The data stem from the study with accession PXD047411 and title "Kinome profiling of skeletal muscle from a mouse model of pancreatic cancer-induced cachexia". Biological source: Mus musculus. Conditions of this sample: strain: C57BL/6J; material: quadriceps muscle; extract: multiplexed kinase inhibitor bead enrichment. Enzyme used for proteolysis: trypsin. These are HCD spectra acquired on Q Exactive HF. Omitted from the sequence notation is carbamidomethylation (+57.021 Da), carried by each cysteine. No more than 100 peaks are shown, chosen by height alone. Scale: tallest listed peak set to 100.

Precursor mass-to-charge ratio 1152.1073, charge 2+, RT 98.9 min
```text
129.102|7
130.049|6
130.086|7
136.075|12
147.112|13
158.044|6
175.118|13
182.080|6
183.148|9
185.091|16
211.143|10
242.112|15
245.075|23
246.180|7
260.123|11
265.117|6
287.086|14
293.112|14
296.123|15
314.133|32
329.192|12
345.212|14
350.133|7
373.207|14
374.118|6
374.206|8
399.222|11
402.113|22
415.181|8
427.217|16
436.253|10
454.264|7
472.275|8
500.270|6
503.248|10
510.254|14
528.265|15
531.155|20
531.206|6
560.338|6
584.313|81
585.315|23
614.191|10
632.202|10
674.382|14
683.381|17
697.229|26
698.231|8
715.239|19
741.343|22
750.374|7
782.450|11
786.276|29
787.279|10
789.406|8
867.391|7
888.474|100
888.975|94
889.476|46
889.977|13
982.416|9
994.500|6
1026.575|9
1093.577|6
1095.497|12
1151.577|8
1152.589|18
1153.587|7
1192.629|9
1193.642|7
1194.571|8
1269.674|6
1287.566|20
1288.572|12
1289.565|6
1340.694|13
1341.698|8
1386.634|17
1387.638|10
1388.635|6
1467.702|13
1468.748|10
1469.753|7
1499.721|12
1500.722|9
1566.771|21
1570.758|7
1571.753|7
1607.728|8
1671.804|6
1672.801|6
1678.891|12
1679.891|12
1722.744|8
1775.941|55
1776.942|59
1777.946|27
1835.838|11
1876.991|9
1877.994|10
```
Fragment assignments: 888.474 is y17++ | 888.975 is y17++ 13C | 584.313 is y6+ | 1776.942 is y17+ 13C | 1775.941 is y17+ | 889.476 is y17++ 13C2 | 314.133 is b3+ | 1777.946 is y17+ 13C2 | 585.315 is y6+ 13C | 683.381 is y7+ | 427.217 is b4+ | 185.091 is b2+ | 296.123 is b3-H2O+ | 528.265 is b5+ | 510.254 is b5-H2O+ | 175.118 is y1+ | 889.977 is y17++ 13C3 | 1340.694 is y13+ | 329.192 is y3+ | 1679.891 is y16+ 13C | 1678.891 is y16+ | 399.222 is a4+ | 782.450 is y8+ | 436.253 is int(PPIQ) | 1468.748 is y14+ | 1877.994 is y18+ 13C | 1026.575 is y10+ | 1876.991 is y18+ | 1341.698 is y13+ 13C | 1469.753 is y14+ 13C | 500.270 is a5+
Best match: PSEITPPIQAQDMIVVPSAPGR - very high, 99%
Chemical formula: C101H167N27O32S | Precursor mass error: +0.4 ppm | Intensity explained: 51% | Cleavages seen: 13 of 21 | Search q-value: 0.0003 | Neutral mass: 2302.200 Da | Cleavage: one end was not made by the enzyme | Stretches of unproven order: P1-S2, P7-I8, A10-D12, M13-I14, P17-A19, P20-G21